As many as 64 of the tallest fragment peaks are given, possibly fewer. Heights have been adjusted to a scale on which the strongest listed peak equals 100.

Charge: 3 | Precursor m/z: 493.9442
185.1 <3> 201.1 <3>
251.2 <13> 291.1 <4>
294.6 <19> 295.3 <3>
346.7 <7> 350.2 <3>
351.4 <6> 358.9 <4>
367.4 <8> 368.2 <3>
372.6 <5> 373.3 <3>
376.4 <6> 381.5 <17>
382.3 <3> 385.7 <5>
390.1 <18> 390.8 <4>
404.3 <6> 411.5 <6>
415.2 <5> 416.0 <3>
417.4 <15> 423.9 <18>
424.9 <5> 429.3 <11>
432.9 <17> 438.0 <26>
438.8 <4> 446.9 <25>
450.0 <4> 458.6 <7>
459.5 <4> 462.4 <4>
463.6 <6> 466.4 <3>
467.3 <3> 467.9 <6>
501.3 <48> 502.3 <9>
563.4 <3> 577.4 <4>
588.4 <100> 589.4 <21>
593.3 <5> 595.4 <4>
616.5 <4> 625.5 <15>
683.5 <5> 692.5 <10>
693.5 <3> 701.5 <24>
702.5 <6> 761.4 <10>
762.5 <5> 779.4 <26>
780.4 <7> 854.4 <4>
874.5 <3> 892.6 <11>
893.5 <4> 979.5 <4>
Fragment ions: y3 +GSK (291.1); y4 +L (404.3); y5 +P (501.3); y5 2+ (251.2); y6 +S (588.4); y6 2+ (294.6); y7 +L (701.5); y7 2+ (351.4); b3 +VIH (350.2); b5 +LN (577.4); b6 +D (692.5); b6 2+ (346.7); b7 +S (779.4); b7 2+ (390.1); b8 +L (892.6); b8 2+ (446.9); b9 +S (979.5); b11 2+ +PL (595.4); y12-H2O 2+ (625.5); b7-H2O (761.4); b7-H2O 2+ (381.5); b8-H2O (874.5); b8-H2O 2+ (438.0); a2 (185.1); y5 iso1 (502.3); y6 iso1 (589.4); b6 iso1 (693.5); y7 iso1 (702.5); b7-H2O iso1 (762.5); b7 iso1 (780.4); b8 iso1 (893.5)
Candidate: VIHLNDSLSPLGSK
Conf.: 99%
Chemical formula: C65H110N18O21
Matched intensity: 71%
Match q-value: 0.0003
Protein match: Probable endonuclease 4 (nfo, Q601Y6)
Position in protein: 208-221
Neutral mass: 1478.811 Da
Order taken from the database: V1-H3, L4-N5, G12-K14

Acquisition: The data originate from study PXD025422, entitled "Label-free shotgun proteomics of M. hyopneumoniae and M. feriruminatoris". The study's record names Mesomycoplasma hyopneumoniae 232 and Mycoplasma feriruminatoris. Washed cell pellets lysed in urea or SDS (FASP) buffer, reduced, alkylated, digested with Lys-C then trypsin, C18 desalted; nanoLC C18 120 min gradient on LTQ-Orbitrap Velos Pro, positive DDA top-20 CID. The sample: strain: 232; material: cells; medium: Hayflick medium without glucose with 0.5% sodium pyruvate; time: 48 h growth. The peptides come from proteins digested with trypsin. Acquisition: CID on LTQ Orbitrap Velos. The fragment scans are low resolution (about ±0.5 m/z).